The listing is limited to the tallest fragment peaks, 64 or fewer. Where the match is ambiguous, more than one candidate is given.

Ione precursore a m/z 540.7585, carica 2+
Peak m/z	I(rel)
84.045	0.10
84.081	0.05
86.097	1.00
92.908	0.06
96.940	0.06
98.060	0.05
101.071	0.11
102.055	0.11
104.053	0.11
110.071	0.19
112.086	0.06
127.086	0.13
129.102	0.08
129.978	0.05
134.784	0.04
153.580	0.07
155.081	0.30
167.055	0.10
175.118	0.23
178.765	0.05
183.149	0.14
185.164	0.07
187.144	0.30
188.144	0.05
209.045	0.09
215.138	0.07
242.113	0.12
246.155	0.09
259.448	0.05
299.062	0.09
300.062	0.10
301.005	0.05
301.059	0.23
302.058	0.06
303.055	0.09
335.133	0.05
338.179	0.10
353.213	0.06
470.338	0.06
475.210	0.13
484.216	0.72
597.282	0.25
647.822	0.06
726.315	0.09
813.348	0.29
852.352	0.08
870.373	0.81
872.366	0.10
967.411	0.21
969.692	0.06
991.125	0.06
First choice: IPGSEMQYR (confidence 99%)
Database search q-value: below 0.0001; Residues whose order the peaks leave open: M6-Q7
Interpreted peaks:
mz,ion
84.05,immonium E-H2O
86.10,immonium L/I
101.07,immonium Q
102.06,immonium E
104.05,immonium M
112.09,immonium R-NH3
127.09,internal-PG-CO
155.08,internal-PG
175.12,y1
183.15,a2
242.11,internal-PGS
338.18,y2
475.21,y8-H2O++
484.22,y8++
597.28,y4
726.32,y5
813.35,y6
852.35,y7-H2O
870.37,y7
967.41,y8

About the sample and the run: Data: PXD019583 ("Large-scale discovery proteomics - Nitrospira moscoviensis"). Sample source (organism): Nitrospira moscoviensis. Conditions of this sample: run type: fraction series; strain: M-1; genome: NZ_CP011801.1; material: cells; medium: NOB mineral salts medium with nitrite; setting: membrane bioreactor, steady state; extract: soluble protein fraction, high pH reversed-phase fractionated; fraction: high pH fraction 8. Digest: trypsin. Instrument used: Q Exactive.